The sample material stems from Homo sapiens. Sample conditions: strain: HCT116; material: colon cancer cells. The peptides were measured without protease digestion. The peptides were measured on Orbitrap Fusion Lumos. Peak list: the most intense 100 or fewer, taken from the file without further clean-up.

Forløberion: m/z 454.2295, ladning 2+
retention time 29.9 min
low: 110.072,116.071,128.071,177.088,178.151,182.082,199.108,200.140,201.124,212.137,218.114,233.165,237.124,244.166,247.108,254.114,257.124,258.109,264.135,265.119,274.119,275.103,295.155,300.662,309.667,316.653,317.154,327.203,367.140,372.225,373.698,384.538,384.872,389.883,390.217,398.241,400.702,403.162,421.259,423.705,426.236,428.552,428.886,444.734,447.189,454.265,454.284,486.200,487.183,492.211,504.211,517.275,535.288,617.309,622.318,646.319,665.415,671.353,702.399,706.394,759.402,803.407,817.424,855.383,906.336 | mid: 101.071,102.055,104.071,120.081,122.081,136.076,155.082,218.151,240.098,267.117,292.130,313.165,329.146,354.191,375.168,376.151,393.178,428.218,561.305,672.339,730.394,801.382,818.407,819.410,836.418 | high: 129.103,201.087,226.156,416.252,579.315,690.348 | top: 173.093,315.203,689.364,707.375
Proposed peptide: AEQYTPKA, almost certain
PTMs: none
Elemental formula: C40H62N10O14
Calculated mass: 906.4447 Da
Error: -0.3 ppm
Share of listed intensity explained: 73%
Bond coverage: 7 of 7
Measured neutral mass: 906.444 Da
Residues the ladder does not order: none
Labelled peaks: 218.151 is y2; 315.203 is y3; 416.252 is y4; 579.315 is y5; 707.375 is y6; 354.191 is y6++; 836.418 is y7; 201.087 is b2; 329.146 is b3; 492.211 is b4; 818.407 is b7; 200.140 is y2-H2O; 201.124 is y2-NH3; 398.241 is y4-H2O; 561.305 is y5-H2O; 689.364 is y6-H2O; 690.348 is y6-NH3; 801.382 is b7-NH3; 400.702 is b7-H2O++; 173.093 is a2; 199.108 is internal TP; 226.156 is internal PK; 237.124 is internal YT-CO; 240.098 is internal EQ-H2O; 247.108 is internal YT-H2O; 258.109 is internal EQ; 264.135 is internal QY-CO; 265.119 is internal YT; 292.130 is internal QY; 327.203 is internal TPK; 375.168 is internal QYT-H2O; 393.178 is internal QYT; 101.071 is imm(Q); 102.055 is imm(E); 136.076 is imm(Y); 819.410 is b7 iso1